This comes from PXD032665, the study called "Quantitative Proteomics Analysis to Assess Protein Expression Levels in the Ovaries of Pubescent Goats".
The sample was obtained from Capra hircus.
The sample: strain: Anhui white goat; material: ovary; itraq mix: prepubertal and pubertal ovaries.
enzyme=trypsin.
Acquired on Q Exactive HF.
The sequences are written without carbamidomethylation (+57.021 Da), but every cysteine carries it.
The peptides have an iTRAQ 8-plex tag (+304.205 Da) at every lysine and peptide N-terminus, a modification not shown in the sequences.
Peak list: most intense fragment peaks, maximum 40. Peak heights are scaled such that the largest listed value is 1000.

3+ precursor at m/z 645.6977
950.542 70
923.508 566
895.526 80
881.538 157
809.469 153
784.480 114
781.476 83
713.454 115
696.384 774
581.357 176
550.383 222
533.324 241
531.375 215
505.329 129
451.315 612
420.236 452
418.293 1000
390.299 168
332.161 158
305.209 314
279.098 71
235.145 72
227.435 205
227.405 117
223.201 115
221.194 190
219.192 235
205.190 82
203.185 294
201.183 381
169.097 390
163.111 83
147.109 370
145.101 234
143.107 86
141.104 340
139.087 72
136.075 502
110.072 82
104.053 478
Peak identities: 418.293 = b(1), 696.384 = b(3), 451.315 = y(1), 923.508 = b(5), 136.075 = immonium Y, 104.053 = immonium M, 169.097 = int. PA, 305.209 = cleaved tag, 550.383 = y(2), 581.357 = b(2), 390.299 = a(1), 332.161 = int. PAY, 881.538 = y(5), 809.469 = b(4), 713.454 = y(3), 784.480 = y(4), 781.476 = a(4), 279.098 = int. YD
Rank 1: LYDLNMPAYVK [99%]
Modified residues: only the fixed ones; Molecular formula: C76[13C]14H143N19[15N]2O23S; Monoisotopic mass: 1934.0797 Da; Precursor mass error: -4.3 ppm; Cleavages seen: 10 of 10; Neutral mass: 1934.071 Da; Order not shown by the fragments: none